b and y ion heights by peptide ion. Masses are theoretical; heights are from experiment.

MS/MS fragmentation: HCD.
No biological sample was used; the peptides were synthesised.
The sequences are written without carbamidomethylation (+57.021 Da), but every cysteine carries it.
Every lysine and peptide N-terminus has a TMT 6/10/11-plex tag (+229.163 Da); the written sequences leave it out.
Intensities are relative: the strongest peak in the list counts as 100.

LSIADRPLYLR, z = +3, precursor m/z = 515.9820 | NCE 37
(175.12;61) "y1"
(288.20;5) "y2"
(331.21;16) "y5^2"
(343.25;19) "b1"
(409.26;74) "y6^2"
(430.29;36) "b2"
(443.27;49) "b6^2"
(451.27;19) "y3"
(466.77;2) "y7^2"
(491.80;2) "b7^2"
(502.29;4) "y8^2"
(543.37;33) "b3"
(548.34;28) "b8^2"
(558.83;4) "y9^2"
(564.35;15) "y4"
(602.35;18) "y10^2"
(614.41;22) "b4"
(629.87;48) "b9^2"
(661.40;100) "y5"
(686.41;26) "b10^2"
(729.43;45) "b5"
(817.50;2) "y6"
(1095.67;1) "b8"
(1258.74;1) "b9"

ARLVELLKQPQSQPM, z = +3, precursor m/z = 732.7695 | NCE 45
(150.06;16) "y1"
(229.16;12) "b2^2"
(247.11;100) "y2"
(301.21;10) "b1"
(335.23;3) "b4^2"
(399.76;24) "b5^2"
(456.30;9) "b6^2"
(457.31;11) "b2"
(512.84;8) "b7^2"
(669.46;9) "b4"
(691.47;39) "b8^2"
(755.50;18) "b9^2"
(798.50;24) "b5"
(868.05;7) "b11^2"
(911.59;11) "b6"
(1024.67;12) "b7"

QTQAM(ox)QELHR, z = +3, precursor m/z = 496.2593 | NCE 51
(156.59;6) "y2^2"
(175.12;100) "y1"
(312.18;29) "y2"
(358.23;98) "b1"
(425.26;23) "y3"
(459.28;58) "b2"
(554.30;13) "y4"
(587.34;52) "b3"
(658.37;20) "b4"
(682.36;5) "y5"

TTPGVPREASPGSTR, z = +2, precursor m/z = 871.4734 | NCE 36
(175.12;100) "y1"
(331.22;51) "b1"
(432.27;83) "b2"
(517.27;33) "y5"
(529.27;12) "y10^2"
(586.34;31) "b4"
(655.84;58) "y13^2"
(675.34;44) "y7"
(685.41;64) "b5"
(784.42;18) "b14^2"
(804.38;30) "y8"
(1057.54;21) "y10"
(1067.60;18) "b8"
(1225.67;16) "b10"
(1310.68;15) "y13"
(1567.83;25) "b14"

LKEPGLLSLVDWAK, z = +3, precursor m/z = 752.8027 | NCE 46
(343.25;20) "b1"
(350.76;12) "b2^2"
(376.28;62) "y1"
(415.28;52) "b3^2"
(447.31;59) "y2"
(463.81;14) "b4^2"
(492.32;100) "b5^2"
(548.86;65) "b6^2"
(605.40;32) "b7^2"
(633.39;39) "y3"
(648.92;18) "b8^2"
(700.51;12) "b2"
(705.46;2) "b9^2"
(748.42;20) "y4"
(812.51;2) "b11^2"
(829.55;16) "b3"
(847.49;8) "y5"
(926.61;2) "b4"
(960.57;2) "y6"
(983.63;8) "b5"
(1047.60;3) "y7"
(1096.71;6) "b6"
(1209.80;2) "b7"
(1296.83;2) "b8"

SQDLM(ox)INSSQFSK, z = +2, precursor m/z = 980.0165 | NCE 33
(317.20;21) "b1"
(376.28;73) "y1"
(445.26;19) "b2"
(463.31;32) "y2"
(560.29;100) "b3"
(610.38;23) "y3"
(673.37;28) "b4"
(738.43;12) "y4"
(820.41;12) "b5"
(825.47;14) "y5"
(912.50;19) "y6"
(933.49;10) "b6"
(1026.54;21) "y7"
(1047.53;3) "b7"
(1134.57;2) "b8"
(1139.63;10) "y8"
(1286.66;5) "y9"
(1349.66;2) "b10"
(1399.75;4) "y10"

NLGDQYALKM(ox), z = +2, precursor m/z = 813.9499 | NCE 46
(166.05;2) "y1"
(344.21;100) "b1"
(457.30;20) "b2"
(514.32;11) "b3"
(629.35;58) "b4"
(757.40;22) "b5"
(920.47;14) "b6"
(991.50;10) "b7"
(1104.59;2) "b8"

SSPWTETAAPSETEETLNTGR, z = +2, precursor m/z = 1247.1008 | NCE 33
(175.12;15) "y1"
(232.14;10) "y2"
(317.20;42) "b1"
(333.19;11) "y3"
(404.23;100) "b2"
(447.23;16) "y4"
(560.32;10) "y5"
(661.36;32) "y6"
(687.37;35) "b4"
(788.41;21) "b5"
(790.41;24) "y7"
(917.46;58) "b6"
(1018.50;42) "b7"
(1020.50;21) "y9"
(1089.54;60) "b8"
(1160.58;98) "b9"
(1333.62;95) "y12"
(1404.66;34) "y13"
(1475.70;21) "y14"
(1576.74;16) "y15"
(1705.79;7) "y16"

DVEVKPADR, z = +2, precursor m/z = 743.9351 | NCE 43
(175.12;100) "y1"
(290.15;5) "y2"
(345.20;80) "b1"
(361.18;2) "y3"
(408.25;2) "y5^2"
(444.27;22) "b2"
(457.78;3) "y6^2"
(458.24;39) "y4"
(515.32;12) "b5^2"
(571.84;15) "y8^2"
(573.31;67) "b3"
(599.37;3) "b7^2"
(656.88;24) "b8^2"
(672.38;30) "b4"
(815.49;8) "y5"
(914.56;16) "y6"
(1029.63;7) "b5"
(1043.60;7) "y7"
(1142.67;23) "y8"
(1312.75;13) "b8"